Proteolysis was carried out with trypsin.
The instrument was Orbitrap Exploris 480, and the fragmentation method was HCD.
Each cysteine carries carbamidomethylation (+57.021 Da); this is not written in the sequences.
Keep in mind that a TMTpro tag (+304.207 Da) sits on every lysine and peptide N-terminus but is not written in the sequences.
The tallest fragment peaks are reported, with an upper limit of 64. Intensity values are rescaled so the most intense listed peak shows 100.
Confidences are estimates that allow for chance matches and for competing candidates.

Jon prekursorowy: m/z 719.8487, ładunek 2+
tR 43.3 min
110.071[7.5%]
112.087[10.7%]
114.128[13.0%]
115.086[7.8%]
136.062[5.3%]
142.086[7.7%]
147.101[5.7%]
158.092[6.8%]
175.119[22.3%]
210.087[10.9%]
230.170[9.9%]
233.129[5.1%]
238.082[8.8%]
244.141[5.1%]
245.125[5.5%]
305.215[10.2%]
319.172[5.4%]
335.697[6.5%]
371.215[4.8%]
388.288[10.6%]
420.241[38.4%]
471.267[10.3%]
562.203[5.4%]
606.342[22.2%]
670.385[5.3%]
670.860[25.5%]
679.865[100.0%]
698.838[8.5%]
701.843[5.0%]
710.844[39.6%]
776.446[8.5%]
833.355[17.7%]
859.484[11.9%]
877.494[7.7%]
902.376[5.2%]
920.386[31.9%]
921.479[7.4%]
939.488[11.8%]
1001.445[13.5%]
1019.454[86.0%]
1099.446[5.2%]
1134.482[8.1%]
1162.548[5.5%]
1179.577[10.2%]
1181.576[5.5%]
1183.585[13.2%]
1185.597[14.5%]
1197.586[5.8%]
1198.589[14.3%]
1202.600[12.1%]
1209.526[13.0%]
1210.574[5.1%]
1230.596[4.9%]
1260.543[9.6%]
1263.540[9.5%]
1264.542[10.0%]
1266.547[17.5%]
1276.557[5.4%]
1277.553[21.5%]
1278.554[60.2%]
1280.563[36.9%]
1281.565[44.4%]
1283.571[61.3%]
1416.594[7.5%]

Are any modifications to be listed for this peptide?
Modified: yes (phosphorylation on Y7).

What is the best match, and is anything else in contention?
DVSLGTY(ph)GSR
Match confidence: 99%

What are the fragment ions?
112.087 = Imm-R-NH3, 158.092 = y1-NH3, 175.119 = y1, 244.141 = y2-H2O, 245.125 = y2-NH3, 305.215 = cleaved tag, 319.172 = y3, 420.241 = b1, 562.203 = y4, 606.342 = b3, 670.860 = p-H3PO4 2+, 710.844 = p-H2O 2+, 776.446 = b5, 833.355 = y7, 859.484 = b6-H2O, 877.494 = b6, 902.376 = y8-H2O, 920.386 = y8, 1001.445 = y9-H2O, 1019.454 = y9

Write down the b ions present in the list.
b1, b3, b5 and b6.

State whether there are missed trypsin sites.
Zero.

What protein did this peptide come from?
182 kDa tankyrase-1-binding protein (TNKS1BP1, Q9C0C2), residues 934 to 943.

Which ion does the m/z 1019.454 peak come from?
Assignment for m/z 1019.454: y9, i.e. the last 9 residues (VSLGTYGSR), charge 1+.